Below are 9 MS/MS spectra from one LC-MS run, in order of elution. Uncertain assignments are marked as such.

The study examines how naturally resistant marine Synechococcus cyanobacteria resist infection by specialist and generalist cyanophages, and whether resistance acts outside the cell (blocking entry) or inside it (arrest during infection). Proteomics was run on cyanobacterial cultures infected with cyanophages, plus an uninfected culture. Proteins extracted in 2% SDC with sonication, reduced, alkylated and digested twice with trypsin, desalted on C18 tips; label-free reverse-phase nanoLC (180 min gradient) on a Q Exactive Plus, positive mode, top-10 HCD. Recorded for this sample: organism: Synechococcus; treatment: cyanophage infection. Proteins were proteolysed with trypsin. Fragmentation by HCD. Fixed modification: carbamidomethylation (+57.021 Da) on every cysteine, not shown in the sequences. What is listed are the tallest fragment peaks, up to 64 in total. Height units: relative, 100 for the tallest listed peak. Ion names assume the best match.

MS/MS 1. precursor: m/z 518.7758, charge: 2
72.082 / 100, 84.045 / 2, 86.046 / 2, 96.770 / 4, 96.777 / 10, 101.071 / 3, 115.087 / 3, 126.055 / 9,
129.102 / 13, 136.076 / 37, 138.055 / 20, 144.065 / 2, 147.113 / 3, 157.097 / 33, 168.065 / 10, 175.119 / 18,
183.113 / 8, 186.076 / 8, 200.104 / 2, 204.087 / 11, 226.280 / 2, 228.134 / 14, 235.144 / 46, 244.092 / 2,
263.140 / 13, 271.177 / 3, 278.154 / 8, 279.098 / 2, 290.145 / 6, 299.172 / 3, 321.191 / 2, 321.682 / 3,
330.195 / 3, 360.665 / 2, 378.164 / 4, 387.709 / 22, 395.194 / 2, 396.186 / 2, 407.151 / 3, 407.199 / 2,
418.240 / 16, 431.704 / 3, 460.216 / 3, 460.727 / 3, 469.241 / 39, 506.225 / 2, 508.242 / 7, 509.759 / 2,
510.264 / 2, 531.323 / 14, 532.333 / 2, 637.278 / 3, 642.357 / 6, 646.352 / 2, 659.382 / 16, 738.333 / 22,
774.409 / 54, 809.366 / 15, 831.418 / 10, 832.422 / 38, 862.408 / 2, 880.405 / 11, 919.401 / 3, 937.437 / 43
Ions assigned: 72.08 = V immonium; 774.41 = y6; 235.14 = a2; 469.24 = y7++; 136.08 = Y immonium; 387.71 = y6++; 175.12 = y1; 659.38 = y5; 418.24 = y3; 531.32 = y4; 263.14 = b2; 290.15 = y2; 642.36 = y5-NH3; 378.16 = b3; 330.20 = y5++; 321.68 = y5-NH3++; 460.73 = y7-NH3++; 101.07 = Q immonium; 510.26 = prec-NH3++; 244.09 = DQ internal; 279.10 = YD internal; 321.19 = y5-H2O++; 84.05 = Q-NH3 immonium; 506.23 = b4
Possible peptides:
* VYDQIKDR [high, 99%]
Mass error: +2.1 ppm
Backbone bonds with an ion: 7 of 7
Likely interfering peptide: VGAATETEMK (2+, m/z 518.75): 147.11 = y1; 157.10 = b2; 228.13 = b3; 278.15 = y2; 299.17 = b4; 508.24 = y4; 738.33 = y6; 809.37 = y7; 880.41 = y8

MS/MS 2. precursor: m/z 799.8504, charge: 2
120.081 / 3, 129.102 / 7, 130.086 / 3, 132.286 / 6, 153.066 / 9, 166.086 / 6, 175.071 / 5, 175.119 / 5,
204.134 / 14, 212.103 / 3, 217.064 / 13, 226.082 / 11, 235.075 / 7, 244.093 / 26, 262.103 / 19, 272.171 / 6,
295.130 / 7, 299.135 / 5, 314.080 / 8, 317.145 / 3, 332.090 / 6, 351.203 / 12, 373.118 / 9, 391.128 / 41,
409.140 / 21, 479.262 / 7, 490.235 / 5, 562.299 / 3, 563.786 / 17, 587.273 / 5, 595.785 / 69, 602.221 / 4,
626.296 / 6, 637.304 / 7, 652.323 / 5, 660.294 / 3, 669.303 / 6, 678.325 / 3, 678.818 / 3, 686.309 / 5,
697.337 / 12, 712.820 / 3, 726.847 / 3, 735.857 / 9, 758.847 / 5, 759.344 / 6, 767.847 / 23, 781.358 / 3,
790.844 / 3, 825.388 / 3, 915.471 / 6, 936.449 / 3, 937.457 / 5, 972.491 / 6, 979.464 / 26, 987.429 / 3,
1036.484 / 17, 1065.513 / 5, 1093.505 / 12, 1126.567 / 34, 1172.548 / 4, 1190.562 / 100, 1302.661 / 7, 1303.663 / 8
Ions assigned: 1190.56 = y12; 595.79 = y12++; 391.13 = b4-H2O; 1126.57 = y12-CH4SO; 244.09 = b3-H2O; 979.46 = y9; 767.85 = prec-CH4SO++; 409.14 = b4; 262.10 = b3; 563.79 = y12-CH4SO++; 1036.48 = y10; 204.13 = y2; 217.06 = SM(+15.99)-H2O internal; 1093.51 = y11; 351.20 = y3; 697.34 = y6; 235.08 = SM(+15.99) internal; 129.10 = y1-H2O; 637.30 = y13-CH4SO++; 479.26 = y4; 915.47 = y9-CH4SO; 669.30 = y13++; 972.49 = y10-CH4SO; 626.30 = y5; 587.27 = y12-NH3++; 490.24 = y9++; 175.07 = b2; 602.22 = b7-H2O; 120.08 = F immonium; 130.09 = y1-NH3; 825.39 = y7; 790.84 = prec-H2O++; 562.30 = y5-CH4SO; 212.10 = PGG internal; 712.82 = y14++
Possible peptides:
* SSSM(+15.99)PGGPGQAM(+15.99)QFGK [high, 99%]
Mass error: -0.1 ppm
Backbone bonds with an ion: 12 of 15

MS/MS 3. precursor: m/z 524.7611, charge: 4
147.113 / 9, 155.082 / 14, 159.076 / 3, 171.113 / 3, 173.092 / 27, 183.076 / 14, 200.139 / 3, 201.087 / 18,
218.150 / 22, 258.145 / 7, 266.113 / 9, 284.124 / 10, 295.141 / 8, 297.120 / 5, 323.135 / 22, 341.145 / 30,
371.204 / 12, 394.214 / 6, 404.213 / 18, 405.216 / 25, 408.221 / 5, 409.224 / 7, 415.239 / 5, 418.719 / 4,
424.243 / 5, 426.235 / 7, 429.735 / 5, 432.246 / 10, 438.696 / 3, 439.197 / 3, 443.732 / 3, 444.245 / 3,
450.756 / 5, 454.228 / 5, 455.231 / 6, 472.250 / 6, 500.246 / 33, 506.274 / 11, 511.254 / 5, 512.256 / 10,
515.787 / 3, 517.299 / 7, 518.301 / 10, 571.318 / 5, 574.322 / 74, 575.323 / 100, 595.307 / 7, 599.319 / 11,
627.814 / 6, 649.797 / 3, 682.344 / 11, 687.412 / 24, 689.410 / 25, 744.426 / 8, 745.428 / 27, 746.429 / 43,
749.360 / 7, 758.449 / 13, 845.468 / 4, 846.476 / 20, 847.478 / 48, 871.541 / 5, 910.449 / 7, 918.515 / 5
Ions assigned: 500.25 = b4; 371.20 = b3; 682.34 = y6; 599.32 = b5; 432.25 = y4; 147.11 = y1; 749.36 = y13++; 910.45 = y8; 258.15 = y2-H2O; 595.31 = y5; 627.81 = y11++; 472.25 = a4; 571.32 = a5; 649.80 = b11-NH3++
Possible peptides:
* RVDEVNEESKEVSYGVEK [fairly high, 90%]
Mass error: +4.0 ppm
Backbone bonds with an ion: 9 of 17

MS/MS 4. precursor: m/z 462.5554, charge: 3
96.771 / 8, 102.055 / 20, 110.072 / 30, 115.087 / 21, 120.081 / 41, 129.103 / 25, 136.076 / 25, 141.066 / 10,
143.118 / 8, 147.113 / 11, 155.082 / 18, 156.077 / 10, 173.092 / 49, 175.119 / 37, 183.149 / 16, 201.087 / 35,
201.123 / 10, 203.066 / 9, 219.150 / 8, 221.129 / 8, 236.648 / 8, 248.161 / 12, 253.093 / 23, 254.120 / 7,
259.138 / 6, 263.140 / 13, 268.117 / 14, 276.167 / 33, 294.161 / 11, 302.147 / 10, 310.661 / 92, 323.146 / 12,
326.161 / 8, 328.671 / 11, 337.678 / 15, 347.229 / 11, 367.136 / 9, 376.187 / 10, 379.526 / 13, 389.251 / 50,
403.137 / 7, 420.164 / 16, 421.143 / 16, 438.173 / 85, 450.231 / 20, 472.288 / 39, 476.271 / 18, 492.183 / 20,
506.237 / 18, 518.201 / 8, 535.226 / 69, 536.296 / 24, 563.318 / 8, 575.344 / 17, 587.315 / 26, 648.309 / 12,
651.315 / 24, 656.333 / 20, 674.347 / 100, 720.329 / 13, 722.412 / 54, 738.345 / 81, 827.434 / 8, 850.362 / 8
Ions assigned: 674.35 = y6-CH4SO; 438.17 = b4; 738.35 = y6; 535.23 = b5; 389.25 = y3; 472.29 = y4-CH4SO; 175.12 = y1; 276.17 = y2; 110.07 = H immonium; 587.32 = y5-CH4SO; 651.32 = y5; 420.16 = b4-H2O; 421.14 = b4-NH3; 268.12 = b5++; 720.33 = y6-H2O; 648.31 = b6; 323.15 = b3; 294.16 = y5-CH4SO++; 367.14 = NHD internal; 850.36 = b8; 518.20 = b5-NH3; 326.16 = y5++; 259.14 = y2-NH3
Possible peptides:
* ANHDPISDM(+15.99)LTR [high, 99%]
Mass error: +2.8 ppm
Backbone bonds with an ion: 9 of 11

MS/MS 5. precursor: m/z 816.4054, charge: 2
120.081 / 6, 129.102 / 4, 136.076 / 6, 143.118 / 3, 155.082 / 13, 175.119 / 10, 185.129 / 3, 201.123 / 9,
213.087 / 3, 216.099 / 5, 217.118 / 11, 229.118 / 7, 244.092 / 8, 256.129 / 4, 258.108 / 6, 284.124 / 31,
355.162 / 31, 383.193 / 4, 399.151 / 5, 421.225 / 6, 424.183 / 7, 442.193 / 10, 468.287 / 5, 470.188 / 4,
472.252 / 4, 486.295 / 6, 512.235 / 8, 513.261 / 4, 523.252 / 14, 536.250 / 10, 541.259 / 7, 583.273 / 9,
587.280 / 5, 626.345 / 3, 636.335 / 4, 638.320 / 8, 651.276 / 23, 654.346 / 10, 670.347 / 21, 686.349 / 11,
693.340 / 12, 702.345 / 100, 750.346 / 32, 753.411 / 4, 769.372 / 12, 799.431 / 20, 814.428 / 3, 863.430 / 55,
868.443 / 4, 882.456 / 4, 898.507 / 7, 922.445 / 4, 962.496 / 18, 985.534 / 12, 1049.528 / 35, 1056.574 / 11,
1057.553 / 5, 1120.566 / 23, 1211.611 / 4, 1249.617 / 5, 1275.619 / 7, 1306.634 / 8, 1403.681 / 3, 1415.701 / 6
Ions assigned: 1049.53 = y9; 750.35 = y6; 962.50 = y8; 985.53 = y9-CH4SO; 686.35 = y12-NH3++; 175.12 = y1; 583.27 = b5; 244.09 = b2; 638.32 = y11++; 1275.62 = y11; 216.10 = a2; 882.46 = b8
Possible peptides:
* ENLPESLVM(+15.99)EEVAR [low, 60%]
* ENLPESVLM(+15.99)EEVAR [very low, 30%]
The peaks leave doubt about the order of one residue pair.

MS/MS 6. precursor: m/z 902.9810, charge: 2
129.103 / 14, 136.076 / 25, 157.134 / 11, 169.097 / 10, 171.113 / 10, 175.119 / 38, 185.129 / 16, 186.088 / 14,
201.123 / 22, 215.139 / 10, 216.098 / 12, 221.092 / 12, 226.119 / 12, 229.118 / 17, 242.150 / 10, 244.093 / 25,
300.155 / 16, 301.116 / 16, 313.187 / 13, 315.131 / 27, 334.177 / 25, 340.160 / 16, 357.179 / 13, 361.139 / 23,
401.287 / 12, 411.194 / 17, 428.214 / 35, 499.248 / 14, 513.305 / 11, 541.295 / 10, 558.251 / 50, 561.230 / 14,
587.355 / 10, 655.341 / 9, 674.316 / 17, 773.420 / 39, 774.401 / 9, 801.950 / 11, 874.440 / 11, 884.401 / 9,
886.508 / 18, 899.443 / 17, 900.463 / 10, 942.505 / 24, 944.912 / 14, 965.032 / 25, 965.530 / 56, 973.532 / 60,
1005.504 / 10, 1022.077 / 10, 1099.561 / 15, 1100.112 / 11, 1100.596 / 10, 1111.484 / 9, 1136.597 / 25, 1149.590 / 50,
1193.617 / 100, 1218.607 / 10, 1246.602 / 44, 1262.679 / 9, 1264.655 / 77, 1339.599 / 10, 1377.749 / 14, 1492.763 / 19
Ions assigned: 1193.62 = y11; 1264.66 = y12; 973.53 = y9; 773.42 = y7; 175.12 = y1; 428.21 = b4; 315.13 = AQD internal; 136.08 = Y immonium; 1136.60 = y10; 244.09 = QD internal; 201.12 = SL internal; 1492.76 = y14; 886.51 = y8; 229.12 = DL internal; 300.16 = DLA internal; 185.13 = b2; 1377.75 = y13; 313.19 = b3; 357.18 = QDL internal; 401.29 = y3; 221.09 = GY internal; 216.10 = QD-CO internal; 513.31 = a5; 157.13 = a2; 587.36 = y5; 171.11 = LG internal; 541.30 = b5; 242.15 = LAG internal; 1218.61 = b12
Possible peptides:
* IAQDLAGYSLGEADLLR [high, 99%]
Mass error: +6.0 ppm
Backbone bonds with an ion: 12 of 16

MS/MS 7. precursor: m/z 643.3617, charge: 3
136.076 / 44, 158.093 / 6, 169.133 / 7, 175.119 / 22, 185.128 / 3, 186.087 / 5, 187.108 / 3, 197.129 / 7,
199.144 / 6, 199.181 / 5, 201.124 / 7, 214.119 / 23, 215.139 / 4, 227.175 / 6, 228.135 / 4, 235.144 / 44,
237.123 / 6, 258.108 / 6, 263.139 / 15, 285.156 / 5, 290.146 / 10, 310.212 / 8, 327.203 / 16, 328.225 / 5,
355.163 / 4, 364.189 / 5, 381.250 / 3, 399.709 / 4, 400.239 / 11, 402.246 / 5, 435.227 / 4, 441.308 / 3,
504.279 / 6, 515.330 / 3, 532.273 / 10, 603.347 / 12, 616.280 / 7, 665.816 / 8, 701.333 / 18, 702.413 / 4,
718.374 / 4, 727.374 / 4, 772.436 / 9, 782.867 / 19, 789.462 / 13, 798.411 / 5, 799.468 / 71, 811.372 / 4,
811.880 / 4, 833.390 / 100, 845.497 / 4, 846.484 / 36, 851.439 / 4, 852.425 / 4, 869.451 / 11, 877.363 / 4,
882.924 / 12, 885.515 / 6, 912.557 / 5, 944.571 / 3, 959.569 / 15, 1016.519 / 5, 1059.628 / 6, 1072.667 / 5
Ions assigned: 799.47 = y7; 175.12 = y1; 603.35 = y5; 400.24 = y7++; 869.45 = b10; 310.21 = LPV internal; 504.28 = y4; 1059.63 = y9; 158.09 = a2; 1016.52 = b11; 798.41 = b9; 285.16 = b3; 912.56 = y8; 186.09 = b2; 852.43 = b10-NH3; 727.37 = b8; 702.41 = y6; 228.14 = GLG internal; 851.44 = b10-H2O
Possible peptides:
* NAVQSGLGAAFLPVVSIER [high, 99%]
Mass error: +5.5 ppm
Backbone bonds with an ion: 11 of 18
Likely interfering peptide: VNLLGPSLLGFR (2+, m/z 643.39): 214.12 = b2; 327.20 = b3; 789.46 = y7; 846.48 = y8; 959.57 = y9

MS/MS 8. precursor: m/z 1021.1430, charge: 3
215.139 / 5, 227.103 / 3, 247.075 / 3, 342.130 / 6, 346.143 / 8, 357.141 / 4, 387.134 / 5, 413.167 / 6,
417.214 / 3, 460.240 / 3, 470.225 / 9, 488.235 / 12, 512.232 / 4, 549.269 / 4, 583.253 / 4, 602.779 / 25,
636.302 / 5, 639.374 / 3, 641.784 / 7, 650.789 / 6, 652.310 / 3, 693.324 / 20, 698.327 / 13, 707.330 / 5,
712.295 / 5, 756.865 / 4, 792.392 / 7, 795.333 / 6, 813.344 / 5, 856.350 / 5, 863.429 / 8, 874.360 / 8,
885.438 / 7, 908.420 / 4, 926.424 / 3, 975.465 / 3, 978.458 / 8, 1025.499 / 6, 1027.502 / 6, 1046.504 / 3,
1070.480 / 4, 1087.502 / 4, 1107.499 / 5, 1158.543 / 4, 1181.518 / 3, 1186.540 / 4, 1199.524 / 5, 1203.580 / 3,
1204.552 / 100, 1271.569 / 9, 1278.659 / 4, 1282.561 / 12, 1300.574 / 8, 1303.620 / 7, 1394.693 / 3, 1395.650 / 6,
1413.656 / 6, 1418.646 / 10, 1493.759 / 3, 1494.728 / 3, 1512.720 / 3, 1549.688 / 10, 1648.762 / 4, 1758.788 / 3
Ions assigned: 1204.55 = y11; 602.78 = y11++; 488.24 = b5; 1282.56 = b12-H2O; 1549.69 = y14; 1418.65 = y13; 470.23 = b5-H2O; 1300.57 = b12; 346.14 = VMD internal; 874.36 = b8; 1303.62 = y12; 1413.66 = b13; 1395.65 = b13-H2O; 856.35 = b8-H2O; 387.13 = PCE internal; 1199.52 = b11; 712.30 = PCEPVE internal; 215.14 = b2; 1070.48 = b10; 1186.54 = y11-H2O; 549.27 = y4; 1648.76 = y15; 583.25 = PCEPV internal; 247.08 = MD internal; 639.37 = PVETLV internal; 1758.79 = b16; 227.10 = EP internal; 652.31 = y12++; 1512.72 = b14; 460.24 = a5; 417.21 = y8++; 1181.52 = b11-H2O
Possible peptides:
* TIDGTPCEPVETLVMDVP(+15.99)EEAVGGCIEK [fairly high, 90%]
Mass error: +3.1 ppm
Backbone bonds with an ion: 13 of 27

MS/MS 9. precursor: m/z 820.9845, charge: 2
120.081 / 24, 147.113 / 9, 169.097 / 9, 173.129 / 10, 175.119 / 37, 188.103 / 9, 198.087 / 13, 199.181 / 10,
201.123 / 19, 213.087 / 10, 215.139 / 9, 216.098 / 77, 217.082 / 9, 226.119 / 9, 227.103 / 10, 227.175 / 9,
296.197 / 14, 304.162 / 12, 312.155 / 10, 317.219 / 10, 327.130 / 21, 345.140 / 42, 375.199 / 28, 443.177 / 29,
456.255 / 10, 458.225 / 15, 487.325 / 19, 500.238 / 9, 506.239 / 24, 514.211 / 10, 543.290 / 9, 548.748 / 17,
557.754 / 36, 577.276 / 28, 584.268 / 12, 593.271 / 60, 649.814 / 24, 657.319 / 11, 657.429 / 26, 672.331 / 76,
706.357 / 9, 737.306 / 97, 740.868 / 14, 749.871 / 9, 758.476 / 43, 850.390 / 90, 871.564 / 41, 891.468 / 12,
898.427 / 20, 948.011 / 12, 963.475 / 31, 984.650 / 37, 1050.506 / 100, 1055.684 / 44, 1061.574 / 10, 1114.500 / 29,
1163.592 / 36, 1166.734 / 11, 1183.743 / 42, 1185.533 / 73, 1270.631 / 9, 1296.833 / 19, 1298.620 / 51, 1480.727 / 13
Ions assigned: 216.10 = b2; 1055.68 = y11; 758.48 = y8; 345.14 = b3; 1183.74 = y12; 871.56 = y9; 984.65 = y10; 657.43 = y7; 327.13 = b3-H2O; 1296.83 = y13; 487.33 = y5; 458.23 = b4; 198.09 = b2-H2O; 657.32 = b6; 317.22 = y3; 147.11 = y1; 188.10 = a2
Possible peptides:
* NTEIQALITGLGLGIK [high, 99%]
Mass error: +2.2 ppm
Backbone bonds with an ion: 11 of 15